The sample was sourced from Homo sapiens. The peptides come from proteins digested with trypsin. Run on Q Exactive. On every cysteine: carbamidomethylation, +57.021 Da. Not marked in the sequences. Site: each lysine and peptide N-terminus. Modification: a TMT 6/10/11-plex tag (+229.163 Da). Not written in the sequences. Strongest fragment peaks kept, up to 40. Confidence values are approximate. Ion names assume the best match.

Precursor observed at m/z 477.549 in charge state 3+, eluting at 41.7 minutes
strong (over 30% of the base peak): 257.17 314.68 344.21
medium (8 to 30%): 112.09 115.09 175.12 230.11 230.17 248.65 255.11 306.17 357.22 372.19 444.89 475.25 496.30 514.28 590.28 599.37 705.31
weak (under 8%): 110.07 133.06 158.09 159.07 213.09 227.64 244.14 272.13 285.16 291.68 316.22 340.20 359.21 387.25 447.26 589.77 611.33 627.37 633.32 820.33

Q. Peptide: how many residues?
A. Its length is 9 residues.

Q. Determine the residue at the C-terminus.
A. R = arginine.

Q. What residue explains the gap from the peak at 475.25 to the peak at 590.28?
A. The spacing of 115.03 matches aspartate (D), whose residue mass is 115.03.

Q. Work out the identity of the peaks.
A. y1 = 175.12, b1 = 344.21, b2 = 475.25, b3 = 590.28, b4 = 705.31, b5 = 820.33, y1-NH3 = 158.09, y2-H3PO4 = 244.14, y3-H3PO4 = 357.22, y4-H3PO4++ = 257.17, y5-H3PO4++ = 314.68, y6-H3PO4++ = 372.19, a1 = 316.22, a2 = 447.26, prec-H3PO4+++ = 444.89, DR internal = 272.13, imm. R-NH3 = 112.09, intact tag = 230.17

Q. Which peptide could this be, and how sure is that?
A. NMDDDRLS(ph)R
ID confidence: 0.99

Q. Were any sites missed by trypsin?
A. Missed cleavages: 1; C-terminal to R6.

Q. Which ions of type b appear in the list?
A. b1, b2, b3, b4 and b5.

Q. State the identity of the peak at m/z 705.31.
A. For m/z 705.31, the assignment is b4: the first 4 residues (NMDD), charge 1+.